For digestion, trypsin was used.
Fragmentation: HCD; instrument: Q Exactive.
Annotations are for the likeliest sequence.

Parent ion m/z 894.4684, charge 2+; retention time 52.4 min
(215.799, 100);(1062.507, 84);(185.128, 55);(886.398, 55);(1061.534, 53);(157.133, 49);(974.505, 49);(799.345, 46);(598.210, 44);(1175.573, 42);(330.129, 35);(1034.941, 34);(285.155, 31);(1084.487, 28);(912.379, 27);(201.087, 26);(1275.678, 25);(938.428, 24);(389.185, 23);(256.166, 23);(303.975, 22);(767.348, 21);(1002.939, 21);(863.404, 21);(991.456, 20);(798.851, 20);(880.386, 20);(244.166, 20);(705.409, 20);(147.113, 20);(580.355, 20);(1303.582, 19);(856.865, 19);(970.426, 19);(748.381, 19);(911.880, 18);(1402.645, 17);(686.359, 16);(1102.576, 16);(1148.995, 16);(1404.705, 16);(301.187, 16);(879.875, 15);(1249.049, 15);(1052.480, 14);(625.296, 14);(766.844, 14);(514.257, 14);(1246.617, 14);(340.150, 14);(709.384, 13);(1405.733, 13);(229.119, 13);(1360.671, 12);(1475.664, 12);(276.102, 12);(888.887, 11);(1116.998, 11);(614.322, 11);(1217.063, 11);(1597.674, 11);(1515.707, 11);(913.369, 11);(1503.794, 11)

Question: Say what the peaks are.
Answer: 147.113 (y1); 244.166 (y2); 705.409 (y6); 974.505 (y9); 1061.534 (y10); 1275.678 (y12); 1404.705 (y13); 1503.794 (y14); 285.155 (b3); 614.322 (b6); 709.384 (b7-H2O)

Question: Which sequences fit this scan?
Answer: GVQVETISPGDGRTFPK (almost certain)
Probably mixed in: QGEDNALAQDTEELEK, charge 2, m/z 895.41; its peaks: 863.404 (y7); 991.456 (y8); 1175.573 (y10); 1246.617 (y11)